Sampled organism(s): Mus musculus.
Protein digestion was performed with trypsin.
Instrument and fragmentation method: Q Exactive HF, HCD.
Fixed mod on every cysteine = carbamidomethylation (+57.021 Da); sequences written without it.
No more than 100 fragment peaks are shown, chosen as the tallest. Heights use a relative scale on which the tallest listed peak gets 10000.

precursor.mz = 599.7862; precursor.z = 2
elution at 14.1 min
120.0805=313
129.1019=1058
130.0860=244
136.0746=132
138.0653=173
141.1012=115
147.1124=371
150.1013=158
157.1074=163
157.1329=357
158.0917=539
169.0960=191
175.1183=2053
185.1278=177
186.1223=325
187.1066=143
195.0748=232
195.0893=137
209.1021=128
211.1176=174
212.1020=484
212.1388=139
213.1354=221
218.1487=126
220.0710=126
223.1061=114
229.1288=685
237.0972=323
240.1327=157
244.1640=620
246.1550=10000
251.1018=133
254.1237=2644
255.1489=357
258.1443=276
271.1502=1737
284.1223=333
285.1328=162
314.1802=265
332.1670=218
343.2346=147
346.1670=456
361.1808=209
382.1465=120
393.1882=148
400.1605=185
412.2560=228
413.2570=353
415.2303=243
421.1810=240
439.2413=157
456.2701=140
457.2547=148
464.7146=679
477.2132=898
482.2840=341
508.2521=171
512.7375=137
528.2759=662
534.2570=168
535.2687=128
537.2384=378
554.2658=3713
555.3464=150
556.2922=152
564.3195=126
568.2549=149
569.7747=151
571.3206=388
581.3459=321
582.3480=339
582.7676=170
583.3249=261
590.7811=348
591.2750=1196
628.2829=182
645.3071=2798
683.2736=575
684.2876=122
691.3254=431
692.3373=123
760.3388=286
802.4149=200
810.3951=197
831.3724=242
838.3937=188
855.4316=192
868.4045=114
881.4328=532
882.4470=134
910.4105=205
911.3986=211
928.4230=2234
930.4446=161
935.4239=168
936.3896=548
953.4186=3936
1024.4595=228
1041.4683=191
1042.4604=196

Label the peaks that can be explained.
y2 at 246.1550 | b8 at 953.4186 | b5 at 554.2658 | y5 at 645.3071 | b2-NH3 at 254.1237 | y8 at 928.4230 | y1 at 175.1183 | b2 at 271.1502 | precursor-NH3^2 at 591.2750 | b8^2 at 477.2132 | y2-NH3 at 229.1288 | y8^2 at 464.7146 | internal-PADHFD at 683.2736 | b8-NH3 at 936.3896 | y1-NH3 at 158.0917 | b6^2 at 346.1670 | b6 at 691.3254 | b5-NH3 at 537.2384 | precursor-H2O^2 at 590.7811 | internal-PAD at 284.1223 | immonium F at 120.0805 | y6 at 760.3388 | y7 at 831.3724 | internal-PADH at 421.1810 | b9 at 1024.4595 | y8-NH3 at 911.3986 | y3 at 361.1808 | y8-H2O at 910.4105 | a7 at 810.3951 | internal-PA at 169.0960 | b7 at 838.3937 | internal-DHF at 400.1605 | y5-NH3 at 628.2829 | y4 at 508.2521 | y9-NH3^2 at 534.2570 | y1-H2O at 157.1074 | internal-HF at 285.1328 | b4 at 439.2413 | internal-PA-CO at 141.1012

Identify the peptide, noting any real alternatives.
NRPADHFDAR (99%)

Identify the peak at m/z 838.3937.
m/z 838.3937 = b7; the first 7 residues (NRPADHF), charge 1+.

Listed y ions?
y1, y2, y3, y4, y5, y6, y7 and y8.